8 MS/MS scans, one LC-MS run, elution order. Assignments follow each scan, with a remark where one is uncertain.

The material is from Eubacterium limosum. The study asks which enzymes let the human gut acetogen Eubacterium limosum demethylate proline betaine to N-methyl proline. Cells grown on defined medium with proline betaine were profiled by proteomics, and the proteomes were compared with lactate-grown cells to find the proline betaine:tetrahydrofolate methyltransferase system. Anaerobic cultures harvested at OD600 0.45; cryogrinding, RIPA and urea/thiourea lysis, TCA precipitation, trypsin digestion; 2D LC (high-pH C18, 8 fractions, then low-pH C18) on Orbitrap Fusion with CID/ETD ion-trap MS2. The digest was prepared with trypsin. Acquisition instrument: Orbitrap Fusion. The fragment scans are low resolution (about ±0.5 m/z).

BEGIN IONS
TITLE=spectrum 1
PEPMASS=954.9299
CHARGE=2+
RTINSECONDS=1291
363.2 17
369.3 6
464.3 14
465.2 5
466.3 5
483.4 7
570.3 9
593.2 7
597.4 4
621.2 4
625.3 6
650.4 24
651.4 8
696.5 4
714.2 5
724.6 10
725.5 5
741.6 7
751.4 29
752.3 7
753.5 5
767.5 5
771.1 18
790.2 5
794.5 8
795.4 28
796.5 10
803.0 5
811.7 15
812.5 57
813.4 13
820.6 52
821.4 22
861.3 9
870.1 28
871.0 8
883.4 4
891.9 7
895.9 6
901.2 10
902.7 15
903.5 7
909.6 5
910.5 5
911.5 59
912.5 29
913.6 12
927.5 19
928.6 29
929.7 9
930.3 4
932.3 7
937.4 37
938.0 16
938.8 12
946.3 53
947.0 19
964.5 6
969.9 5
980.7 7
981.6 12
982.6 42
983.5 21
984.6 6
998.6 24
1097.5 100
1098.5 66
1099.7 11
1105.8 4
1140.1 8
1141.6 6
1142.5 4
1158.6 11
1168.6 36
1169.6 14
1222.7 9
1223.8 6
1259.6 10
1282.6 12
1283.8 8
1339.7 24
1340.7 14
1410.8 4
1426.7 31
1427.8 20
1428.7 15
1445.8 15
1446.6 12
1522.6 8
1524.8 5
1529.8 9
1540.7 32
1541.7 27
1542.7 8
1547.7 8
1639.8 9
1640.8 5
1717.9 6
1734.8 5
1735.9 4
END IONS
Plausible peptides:
* AVVVNSGNAN(deam)AC(cam)TGETGMR: near certain
Error: -0.7 ppm
Cleavages seen: 15 of 18
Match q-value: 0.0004
Peak assignments: y3 363.2 | b4 369.3 | y4 464.3 | y4 isotope 465.2 | b5-NH3 466.3 | b5 483.4 | b6 570.3 | y6 650.4 | y6 isotope 651.4 | b8 741.6 | y7 751.4 | y7 isotope 752.3 | y15++ 771.1 | b9-H2O 794.5 | b9-NH3 795.4 | b9-NH3 isotope 796.5 | b9 812.5 | b9 isotope 813.4 | y16++ 820.6 | y17++ 870.1 | b10-H2O 909.6 | b10-NH3 910.5 | y8 911.5 | y8 isotope 912.5 | b10 927.5 | p-H2O++ 946.3 | y9-H2O 964.5 | b11-H2O 980.7 | b11-NH3 981.6 | y9 982.6 | y9 isotope 983.5 | b11 998.6 | y10 1097.5 | y10 isotope 1098.5 | b12-NH3 1141.6 | b12-NH3 isotope 1142.5 | b12 1158.6 | y11 1168.6 | y11 isotope 1169.6 | b13 1259.6 | y12 1282.6 | y12 isotope 1283.8 | y13 1339.7 | y13 isotope 1340.7 | y14 1426.7 | y14 isotope 1427.8 | b15 1445.8 | b15 isotope 1446.6 | b16-NH3 1529.8 | y15 1540.7 | y15 isotope 1541.7 | y16 1639.8 | y16 isotope 1640.8 | b18-NH3 1717.9 | b18 1734.8 | b18 isotope 1735.9

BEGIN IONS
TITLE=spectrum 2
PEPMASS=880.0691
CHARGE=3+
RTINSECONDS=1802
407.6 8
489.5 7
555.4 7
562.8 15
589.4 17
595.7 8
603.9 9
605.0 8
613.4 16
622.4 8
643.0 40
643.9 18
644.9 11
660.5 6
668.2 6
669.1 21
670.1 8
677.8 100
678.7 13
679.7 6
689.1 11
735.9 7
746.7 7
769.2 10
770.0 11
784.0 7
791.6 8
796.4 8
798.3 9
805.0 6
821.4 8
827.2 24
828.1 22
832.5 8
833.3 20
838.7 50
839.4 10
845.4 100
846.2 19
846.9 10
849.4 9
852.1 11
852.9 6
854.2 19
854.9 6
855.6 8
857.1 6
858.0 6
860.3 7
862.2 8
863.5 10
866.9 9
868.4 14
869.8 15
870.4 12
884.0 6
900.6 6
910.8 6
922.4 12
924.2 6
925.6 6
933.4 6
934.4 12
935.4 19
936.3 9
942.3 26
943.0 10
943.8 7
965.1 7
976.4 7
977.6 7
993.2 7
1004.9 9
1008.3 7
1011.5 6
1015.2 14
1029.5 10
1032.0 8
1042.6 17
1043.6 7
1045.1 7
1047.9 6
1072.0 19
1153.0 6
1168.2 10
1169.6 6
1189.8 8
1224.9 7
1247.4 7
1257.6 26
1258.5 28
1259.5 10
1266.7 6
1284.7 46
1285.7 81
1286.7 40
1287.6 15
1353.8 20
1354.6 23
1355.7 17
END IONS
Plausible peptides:
* FRPHQ(deam)FYFTEPSAEMDVTC(cam)FK: toss-up
Peak assignments: y4 555.4 | b8++ 562.8 | b9++ 613.4 | y11++ 643.0 | b10++ 677.8 | y6 769.2 | b12++ 770.0 | b6-H2O or b13-H2O++ 796.4 | b14++ 869.8 | y7 900.6 | b15++ 935.4 | y8-H2O 1011.5 | y8 1029.5 | y19++ 1168.2 | y11 1284.7 | b10 1354.6 | b10 isotope 1355.7

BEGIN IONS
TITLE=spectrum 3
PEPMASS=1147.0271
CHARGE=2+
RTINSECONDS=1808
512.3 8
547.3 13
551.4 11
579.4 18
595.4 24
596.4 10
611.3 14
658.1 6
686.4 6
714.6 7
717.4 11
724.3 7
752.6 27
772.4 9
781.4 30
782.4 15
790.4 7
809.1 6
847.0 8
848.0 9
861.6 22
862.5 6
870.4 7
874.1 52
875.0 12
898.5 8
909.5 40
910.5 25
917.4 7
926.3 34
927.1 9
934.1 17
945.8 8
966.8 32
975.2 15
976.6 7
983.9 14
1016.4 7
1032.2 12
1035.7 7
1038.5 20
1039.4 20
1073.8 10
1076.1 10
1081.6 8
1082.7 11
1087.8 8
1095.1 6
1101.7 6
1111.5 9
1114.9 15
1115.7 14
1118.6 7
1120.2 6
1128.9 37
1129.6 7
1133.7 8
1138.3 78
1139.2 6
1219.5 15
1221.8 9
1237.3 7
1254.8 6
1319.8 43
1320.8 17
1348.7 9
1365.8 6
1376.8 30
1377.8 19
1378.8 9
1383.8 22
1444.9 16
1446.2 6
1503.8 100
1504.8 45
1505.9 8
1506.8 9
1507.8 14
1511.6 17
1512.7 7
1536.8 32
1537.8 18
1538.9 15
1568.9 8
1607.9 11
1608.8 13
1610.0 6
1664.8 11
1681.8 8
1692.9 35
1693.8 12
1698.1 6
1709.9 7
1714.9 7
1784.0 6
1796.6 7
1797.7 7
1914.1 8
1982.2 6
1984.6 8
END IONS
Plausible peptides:
* YYVASTAC(cam)GPALEGAGLTMGM(ox)R at M+1: toss-up
* YYVASTAC(cam)GPALEGAGLTM(ox)GMR at M+1: toss-up
Peak assignments, assuming the first: y5 611.3 | y7 781.4 | y7 isotope 782.4 | y9 909.5 | y9 isotope 910.5 | y19++ 934.1 | y10 1038.5 | b12 1254.8 | y13 1319.8 | y13 isotope 1320.8 | b13-H2O 1365.8 | y14 1376.8 | y14 isotope 1377.8 | b13 1383.8 | b15 1511.6 | b15 isotope 1512.7 | y15 1536.8 | y15 isotope 1537.8 | b16 1568.9 | y16 1607.9 | y16 isotope 1608.8 | b17 1681.8 | b19 1914.1

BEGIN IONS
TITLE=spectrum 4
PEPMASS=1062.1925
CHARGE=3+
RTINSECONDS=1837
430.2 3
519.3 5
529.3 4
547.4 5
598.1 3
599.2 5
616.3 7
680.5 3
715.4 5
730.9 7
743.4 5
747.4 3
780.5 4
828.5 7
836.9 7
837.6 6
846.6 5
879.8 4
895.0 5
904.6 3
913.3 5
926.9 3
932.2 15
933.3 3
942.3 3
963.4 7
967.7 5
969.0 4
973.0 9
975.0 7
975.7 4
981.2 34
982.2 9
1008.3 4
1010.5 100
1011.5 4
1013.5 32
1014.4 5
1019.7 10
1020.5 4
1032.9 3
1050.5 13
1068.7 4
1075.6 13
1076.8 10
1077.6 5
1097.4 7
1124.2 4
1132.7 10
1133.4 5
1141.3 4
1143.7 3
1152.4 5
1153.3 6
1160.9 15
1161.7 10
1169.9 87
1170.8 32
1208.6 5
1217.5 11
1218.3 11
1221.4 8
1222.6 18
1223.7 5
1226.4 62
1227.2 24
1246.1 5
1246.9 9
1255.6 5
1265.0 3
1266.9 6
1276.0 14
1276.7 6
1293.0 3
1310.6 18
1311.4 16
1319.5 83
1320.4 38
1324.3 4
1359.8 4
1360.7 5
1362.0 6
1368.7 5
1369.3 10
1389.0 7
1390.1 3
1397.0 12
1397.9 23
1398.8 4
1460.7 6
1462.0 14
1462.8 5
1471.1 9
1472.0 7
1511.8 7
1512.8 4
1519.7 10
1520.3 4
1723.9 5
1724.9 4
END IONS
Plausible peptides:
* SGVFGVSVLGQNNHDLVTHFGFQSGHTVDK at M+1: likely
* SGVFGVSVLGQNN(deam)HDLVTHFGFQSGHTVDK: long shot
* SGVFGVSVLGQN(deam)NHDLVTHFGFQSGHTVDK: long shot
Peak assignments, assuming the first: b6 547.4 | y5 599.2 | y7 743.4 | b9 846.6 | y26+++ 932.2 | y27+++ 981.2 | b29+++ or b11-H2O 1013.5 | y10 1075.6 | y10 isotope 1076.8 | y20++ 1141.3 | y21-H2O++ 1160.9 | y21++ 1169.9 | b23++ 1221.4 | y11 1222.6 | y11 isotope 1223.7 | y22++ 1226.4 | y23++ 1276.0 | y24++ 1319.5 | b26++ 1362.0 | y26++ or b14 1397.0 | y13 1460.7 | b28++ or y27-H2O++ 1462.0 | y27++ 1471.1 | b15 1511.8 | b15 isotope 1512.8 | b29++ 1519.7 | y28++ 1520.3 | b17 1723.9 | b17 isotope 1724.9

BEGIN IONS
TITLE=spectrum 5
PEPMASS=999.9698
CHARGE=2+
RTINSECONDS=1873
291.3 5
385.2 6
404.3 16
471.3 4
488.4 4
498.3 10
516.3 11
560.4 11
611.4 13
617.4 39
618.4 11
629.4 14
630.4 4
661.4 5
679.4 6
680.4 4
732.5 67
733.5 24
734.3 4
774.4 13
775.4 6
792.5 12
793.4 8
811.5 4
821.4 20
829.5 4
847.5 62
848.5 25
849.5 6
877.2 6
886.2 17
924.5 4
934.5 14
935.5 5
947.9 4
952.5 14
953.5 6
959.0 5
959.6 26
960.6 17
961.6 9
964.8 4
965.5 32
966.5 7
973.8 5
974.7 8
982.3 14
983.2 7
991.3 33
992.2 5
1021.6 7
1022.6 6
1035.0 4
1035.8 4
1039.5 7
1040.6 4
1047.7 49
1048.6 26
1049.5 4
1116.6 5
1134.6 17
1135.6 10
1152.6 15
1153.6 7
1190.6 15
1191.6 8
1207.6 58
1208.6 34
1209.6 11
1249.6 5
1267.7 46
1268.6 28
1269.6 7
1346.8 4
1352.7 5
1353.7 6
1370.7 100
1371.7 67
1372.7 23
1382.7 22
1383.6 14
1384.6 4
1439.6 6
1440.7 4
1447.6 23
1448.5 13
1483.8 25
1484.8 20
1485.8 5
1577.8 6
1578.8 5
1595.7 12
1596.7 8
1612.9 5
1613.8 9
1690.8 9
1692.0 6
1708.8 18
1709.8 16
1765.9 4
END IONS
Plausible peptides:
* IDGTEIYC(cam)SIDN(deam)GGVLGSK: near certain
Error: -0.1 ppm
Cleavages seen: 14 of 18
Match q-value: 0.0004
Peak assignments: y3 291.3 | y4 404.3 | a5 488.4 | b5-H2O 498.3 | b5 516.3 | y6 560.4 | b6-H2O 611.4 | y7 617.4 | y7 isotope 618.4 | b6 629.4 | b6 isotope 630.4 | y8 732.5 | y8 isotope 733.5 | b7-H2O 774.4 | b7 792.5 | y9-H2O 829.5 | y9 847.5 | y9 isotope 848.5 | y17++ 886.2 | a8 924.5 | b8-H2O 934.5 | b8-H2O isotope 935.5 | b8 952.5 | b8 isotope 953.5 | y10 960.6 | y10 isotope 961.6 | p-H2O++ 991.3 | b9-H2O 1021.6 | b9 1039.5 | b9 isotope 1040.6 | y11 1047.7 | y11 isotope 1048.6 | b10-H2O 1134.6 | b10-H2O isotope 1135.6 | b10 1152.6 | b10 isotope 1153.6 | y12-NH3 1190.6 | y12-NH3 isotope 1191.6 | y12 1207.6 | y12 isotope 1208.6 | b11-H2O 1249.6 | b11 1267.7 | b11 isotope 1268.6 | y13-H2O 1352.7 | y13-NH3 1353.7 | y13 1370.7 | y13 isotope 1371.7 | b12 1382.7 | b12 isotope 1383.6 | b13 1439.6 | b13 isotope 1440.7 | y14 1483.8 | y14 isotope 1484.8 | b15-H2O 1577.8 | b15 1595.7 | b15 isotope 1596.7 | y15 1612.9 | b16-H2O 1690.8 | b16 1708.8 | b16 isotope 1709.8 | b17 1765.9

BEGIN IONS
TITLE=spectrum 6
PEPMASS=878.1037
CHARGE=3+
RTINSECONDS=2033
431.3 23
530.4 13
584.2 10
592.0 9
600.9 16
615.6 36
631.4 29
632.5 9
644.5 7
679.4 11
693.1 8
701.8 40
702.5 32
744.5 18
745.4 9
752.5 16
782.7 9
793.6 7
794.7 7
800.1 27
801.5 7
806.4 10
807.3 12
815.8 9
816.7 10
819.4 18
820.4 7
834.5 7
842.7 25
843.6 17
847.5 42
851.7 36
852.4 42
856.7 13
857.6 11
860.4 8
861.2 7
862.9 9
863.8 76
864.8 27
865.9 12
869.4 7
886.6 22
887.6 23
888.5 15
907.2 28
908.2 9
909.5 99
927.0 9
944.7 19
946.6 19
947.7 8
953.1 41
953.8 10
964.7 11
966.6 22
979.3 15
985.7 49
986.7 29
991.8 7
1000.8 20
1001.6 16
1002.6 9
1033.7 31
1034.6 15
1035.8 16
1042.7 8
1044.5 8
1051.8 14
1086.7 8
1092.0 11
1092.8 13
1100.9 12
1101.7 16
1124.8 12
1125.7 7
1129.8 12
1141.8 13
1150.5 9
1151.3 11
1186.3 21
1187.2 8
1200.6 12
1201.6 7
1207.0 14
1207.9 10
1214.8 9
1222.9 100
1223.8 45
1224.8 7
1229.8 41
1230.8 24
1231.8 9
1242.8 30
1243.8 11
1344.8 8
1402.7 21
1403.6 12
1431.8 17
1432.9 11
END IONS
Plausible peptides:
* KN(deam)SGGAESSPGAGVSDPVSAMITVGLGGK at M+1: very likely
Cleavages seen: 14 of 28
Peak assignments: y5 431.3 | y6 530.4 | b14++ 600.9 | y13++ 615.6 | y7 631.4 | y7 isotope 632.5 | b15++ 644.5 | b16-H2O++ 693.1 | b16++ 701.8 | y8 744.5 | y8 isotope 745.4 | b18++ 800.1 | b9-H2O 801.5 | b9 819.4 | b9 isotope 820.4 | b19-H2O++ 834.5 | y20++ 907.2 | b21++ 944.7 | y10 946.6 | y10 isotope 947.7 | y11 1033.7 | y11 isotope 1034.6 | b23-H2O++ 1042.7 | b12 1044.5 | b23++ 1051.8 | b25++ 1129.8 | y26++ 1151.3 | b14 1200.6 | b14 isotope 1201.6 | b27++ 1214.8 | y13 1229.8 | y13 isotope 1230.8 | y14 1344.8 | b16 1402.7 | b16 isotope 1403.6 | y15 1431.8 | y15 isotope 1432.9

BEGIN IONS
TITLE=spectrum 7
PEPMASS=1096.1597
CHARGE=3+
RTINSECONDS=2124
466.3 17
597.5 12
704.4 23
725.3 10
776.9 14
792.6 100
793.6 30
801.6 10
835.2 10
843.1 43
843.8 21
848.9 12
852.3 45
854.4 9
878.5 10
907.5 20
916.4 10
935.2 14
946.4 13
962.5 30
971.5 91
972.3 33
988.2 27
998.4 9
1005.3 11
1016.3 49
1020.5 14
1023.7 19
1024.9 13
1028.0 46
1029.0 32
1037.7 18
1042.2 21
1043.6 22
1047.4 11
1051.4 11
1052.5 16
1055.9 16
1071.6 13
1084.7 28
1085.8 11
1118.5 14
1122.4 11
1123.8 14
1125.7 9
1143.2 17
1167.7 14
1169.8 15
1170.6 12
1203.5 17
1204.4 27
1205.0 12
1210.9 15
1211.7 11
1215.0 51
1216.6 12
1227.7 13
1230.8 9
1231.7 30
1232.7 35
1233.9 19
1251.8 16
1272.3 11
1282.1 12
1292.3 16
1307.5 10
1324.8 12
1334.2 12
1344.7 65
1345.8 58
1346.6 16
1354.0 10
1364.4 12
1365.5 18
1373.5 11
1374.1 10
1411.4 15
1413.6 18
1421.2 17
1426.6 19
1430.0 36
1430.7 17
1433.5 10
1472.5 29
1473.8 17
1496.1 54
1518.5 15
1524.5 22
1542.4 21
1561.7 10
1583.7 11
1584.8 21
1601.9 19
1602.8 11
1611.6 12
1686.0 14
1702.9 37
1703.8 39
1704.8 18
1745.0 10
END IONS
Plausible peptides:
* EAGAVLYDEGLIIQETPDSDGEEEC(cam)VDFGK at M+1: near certain
Cleavages seen: 12 of 29
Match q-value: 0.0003
Peak assignments: y4 466.3 | b7 704.4 | y6 725.3 | b15-H2O++ or y14++ 792.6 | b15++ 801.6 | y15++ 843.1 | b16++ 852.3 | y7 854.4 | y16++ 907.5 | y17-H2O++ 962.5 | y17++ 971.5 | y18++ 1028.0 | y19++ 1084.7 | b11 1118.5 | b22-H2O++ 1143.2 | y21++ 1169.8 | b23++ 1216.6 | b12 1231.7 | b13 1344.7 | b13 isotope 1345.8 | y25++ 1430.0 | y14 1583.7 | b15 1601.9 | b15 isotope 1602.8 | b16 1702.9 | b16 isotope 1703.8

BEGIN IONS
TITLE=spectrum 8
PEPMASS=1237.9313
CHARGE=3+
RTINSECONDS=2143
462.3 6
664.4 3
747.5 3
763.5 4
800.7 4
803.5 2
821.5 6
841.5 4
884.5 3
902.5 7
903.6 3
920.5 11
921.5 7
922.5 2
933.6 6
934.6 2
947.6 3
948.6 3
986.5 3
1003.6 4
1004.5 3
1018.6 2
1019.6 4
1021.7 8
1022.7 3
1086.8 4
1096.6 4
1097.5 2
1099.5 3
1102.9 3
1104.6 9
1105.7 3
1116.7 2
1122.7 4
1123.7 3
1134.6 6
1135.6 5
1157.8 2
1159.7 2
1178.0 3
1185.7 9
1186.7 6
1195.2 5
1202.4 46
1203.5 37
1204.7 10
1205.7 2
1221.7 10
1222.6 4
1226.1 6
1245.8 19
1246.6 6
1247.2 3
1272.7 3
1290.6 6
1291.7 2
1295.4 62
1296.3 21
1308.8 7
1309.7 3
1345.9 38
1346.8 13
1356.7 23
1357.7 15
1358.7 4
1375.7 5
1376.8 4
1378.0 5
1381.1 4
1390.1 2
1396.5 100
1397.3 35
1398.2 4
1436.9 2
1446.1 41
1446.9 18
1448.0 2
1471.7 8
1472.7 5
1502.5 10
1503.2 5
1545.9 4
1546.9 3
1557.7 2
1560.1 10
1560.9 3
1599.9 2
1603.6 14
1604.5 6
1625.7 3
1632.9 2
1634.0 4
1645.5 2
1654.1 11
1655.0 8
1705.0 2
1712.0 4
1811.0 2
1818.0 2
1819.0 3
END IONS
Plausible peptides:
* GALYTSDLVTTVSPTYAEELKDPYYGEGLDGVMR at M+1: near certain
Cleavages seen: 15 of 33
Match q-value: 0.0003
Peak assignments: y4 462.3 | y7 747.5 | b8-H2O 803.5 | b8 821.5 | b9-H2O 902.5 | b9-H2O isotope 903.6 | b9 920.5 | y9 933.6 | y9 isotope 934.6 | b10-H2O 1003.6 | b10-H2O isotope 1004.5 | y18++ or b10 1021.7 | y10 1096.6 | y10 isotope 1097.5 | b11-H2O 1104.6 | b11-H2O isotope 1105.7 | b11 1122.7 | b11 isotope 1123.7 | y21++ 1202.4 | b12 1221.7 | b12 isotope 1222.6 | y22++ 1245.8 | y23++ 1295.4 | b13 1308.8 | b13 isotope 1309.7 | y24++ 1345.9 | y12 1356.7 | y12 isotope 1357.7 | y25++ 1396.5 | y26++ 1446.1 | y13 1471.7 | y13 isotope 1472.7 | y27++ or b28-H2O++ 1502.5 | y28++ 1560.1 | y14 1599.9 | y29++ 1603.6 | y30++ or b31++ 1654.1